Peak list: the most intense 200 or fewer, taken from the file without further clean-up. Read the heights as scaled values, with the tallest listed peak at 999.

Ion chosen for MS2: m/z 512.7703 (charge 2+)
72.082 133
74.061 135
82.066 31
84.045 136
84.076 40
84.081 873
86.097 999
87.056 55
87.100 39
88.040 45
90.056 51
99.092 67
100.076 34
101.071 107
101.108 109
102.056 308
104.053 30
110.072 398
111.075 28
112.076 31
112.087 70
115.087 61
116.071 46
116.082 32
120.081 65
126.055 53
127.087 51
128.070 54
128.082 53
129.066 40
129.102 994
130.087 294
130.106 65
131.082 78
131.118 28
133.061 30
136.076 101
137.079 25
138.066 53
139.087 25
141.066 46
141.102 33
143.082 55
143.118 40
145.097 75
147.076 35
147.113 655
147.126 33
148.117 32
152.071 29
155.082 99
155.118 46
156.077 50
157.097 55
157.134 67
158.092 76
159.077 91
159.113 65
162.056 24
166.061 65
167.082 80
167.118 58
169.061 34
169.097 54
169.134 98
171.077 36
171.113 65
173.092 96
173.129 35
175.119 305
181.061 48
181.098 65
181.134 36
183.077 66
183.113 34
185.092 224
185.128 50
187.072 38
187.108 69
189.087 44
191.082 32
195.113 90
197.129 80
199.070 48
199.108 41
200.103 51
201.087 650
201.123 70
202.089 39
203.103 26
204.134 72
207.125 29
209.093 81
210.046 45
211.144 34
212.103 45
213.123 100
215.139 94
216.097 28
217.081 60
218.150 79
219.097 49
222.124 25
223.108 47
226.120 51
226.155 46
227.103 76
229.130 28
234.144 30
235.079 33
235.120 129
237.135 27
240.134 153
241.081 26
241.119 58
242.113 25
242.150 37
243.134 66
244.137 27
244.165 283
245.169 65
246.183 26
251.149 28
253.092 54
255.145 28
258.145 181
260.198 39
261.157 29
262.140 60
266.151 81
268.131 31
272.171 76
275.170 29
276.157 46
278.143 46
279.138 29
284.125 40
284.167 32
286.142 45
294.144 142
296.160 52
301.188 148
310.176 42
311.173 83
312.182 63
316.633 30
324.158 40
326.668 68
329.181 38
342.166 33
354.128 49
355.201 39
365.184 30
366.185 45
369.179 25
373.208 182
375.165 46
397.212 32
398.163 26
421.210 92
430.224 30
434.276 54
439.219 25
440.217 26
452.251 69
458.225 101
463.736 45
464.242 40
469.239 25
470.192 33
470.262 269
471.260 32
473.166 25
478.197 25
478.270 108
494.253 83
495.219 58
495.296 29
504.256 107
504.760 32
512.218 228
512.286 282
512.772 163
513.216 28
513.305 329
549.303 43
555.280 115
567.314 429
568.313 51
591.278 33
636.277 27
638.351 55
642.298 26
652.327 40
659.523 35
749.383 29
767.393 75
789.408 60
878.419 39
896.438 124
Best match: KEEAPPPEK
Est. probability: 0.99
Calculated mass: 1023.5237 Da
Error: +2.3 ppm
Matched intensity: 35%
Bond coverage: 8 of 8
Taxon: Caenorhabditis elegans
Order not fixed by the main ion series: none
Ion assignments: {"84.045": "imm E-H2O", "84.081": "imm K-NH3", "101.108": "a1", "102.056": "imm E", "129.102": "y1-H2O", "130.087": "y1-NH3", "130.106": "y1-H2O isotope", "147.113": "y1", "148.117": "y1 isotope", "240.134": "b2-H2O", "241.119": "b2-NH3", "258.145": "b2", "266.151": "int. APP", "276.157": "y2", "278.143": "b5++", "324.158": "int. PPE", "326.668": "b6++", "355.201": "y3-H2O", "369.179": "b3-H2O", "373.208": "y3", "421.210": "int. PPPE", "440.217": "b4-H2O", "452.251": "y4-H2O", "458.225": "b4", "470.262": "y4", "504.256": "precursor-NH3++", "504.760": "precursor-NH3++ isotope", "512.772": "precursor++", "549.303": "y5-H2O", "555.280": "b5", "567.314": "y5", "568.313": "y5 isotope", "638.351": "y6", "652.327": "b6", "749.383": "b7", "767.393": "y7", "878.419": "b8", "896.438": "y8"}

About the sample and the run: Species listed for the study: Caenorhabditis elegans and Homo sapiens. Protease for the digest: trypsin. Setup: Q Exactive HF, HCD.